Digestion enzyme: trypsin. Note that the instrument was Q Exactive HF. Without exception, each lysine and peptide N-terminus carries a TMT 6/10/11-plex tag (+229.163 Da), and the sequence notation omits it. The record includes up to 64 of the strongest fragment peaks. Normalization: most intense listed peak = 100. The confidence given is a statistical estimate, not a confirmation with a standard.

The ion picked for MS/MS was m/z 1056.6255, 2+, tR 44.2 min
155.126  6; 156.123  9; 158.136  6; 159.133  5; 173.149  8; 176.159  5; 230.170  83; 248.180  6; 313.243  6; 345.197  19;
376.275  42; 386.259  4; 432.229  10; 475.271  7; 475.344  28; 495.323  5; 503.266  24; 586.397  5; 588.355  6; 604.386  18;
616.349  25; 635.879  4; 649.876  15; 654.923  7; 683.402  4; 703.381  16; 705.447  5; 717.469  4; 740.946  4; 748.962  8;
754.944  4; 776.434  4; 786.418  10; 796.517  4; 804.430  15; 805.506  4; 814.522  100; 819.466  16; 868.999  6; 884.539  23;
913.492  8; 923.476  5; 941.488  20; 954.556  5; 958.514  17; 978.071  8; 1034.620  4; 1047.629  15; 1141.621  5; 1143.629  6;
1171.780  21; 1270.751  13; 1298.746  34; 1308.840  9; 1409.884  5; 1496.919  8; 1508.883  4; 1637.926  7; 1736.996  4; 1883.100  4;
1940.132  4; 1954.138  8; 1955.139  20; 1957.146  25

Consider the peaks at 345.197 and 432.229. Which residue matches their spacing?
The residue mass of serine (S) is 87.032, which matches the gap of 87.032.

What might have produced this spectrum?
DSALSTHKPIEVK (0.99)

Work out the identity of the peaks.
m/z 814.522: y5
m/z 230.170: whole tag
m/z 376.275: y1
m/z 1298.746: b8
m/z 475.344: y2
m/z 616.349: b4
m/z 503.266: b3
m/z 884.539: y12++
m/z 1171.780: y6
m/z 941.488: b7
m/z 345.197: b1
m/z 604.386: y3
m/z 703.381: b5
m/z 819.466: b11++
m/z 804.430: b6
m/z 1047.629: p-H2O++
m/z 649.876: b8++
m/z 1270.751: a8
m/z 432.229: b2
m/z 786.418: b6-H2O
m/z 1308.840: y7
m/z 1496.919: y9
m/z 748.962: y9++
m/z 913.492: a7
m/z 475.271: a3
m/z 654.923: y7++
m/z 1637.926: b11
m/z 868.999: b12++
m/z 588.355: a4
m/z 705.447: y8++
m/z 586.397: y6++
m/z 923.476: b7-H2O
m/z 1409.884: y8
m/z 495.323: int. HK
m/z 1736.996: b12
m/z 683.402: int. STHK
m/z 805.506: y10++
m/z 754.944: b10++
m/z 717.469: y4
m/z 1508.883: b10
m/z 796.517: y5-H2O
m/z 776.434: a6

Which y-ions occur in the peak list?
y1, y2, y3, y4, y5, y6, y7, y8, y9, y10 and y12.

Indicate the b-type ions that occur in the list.
b1, b2, b3, b4, b5, b6, b7, b8, b10, b11 and b12.

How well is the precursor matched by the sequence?
m/z calculated: 1056.6352. Resulting error: -9.2 ppm.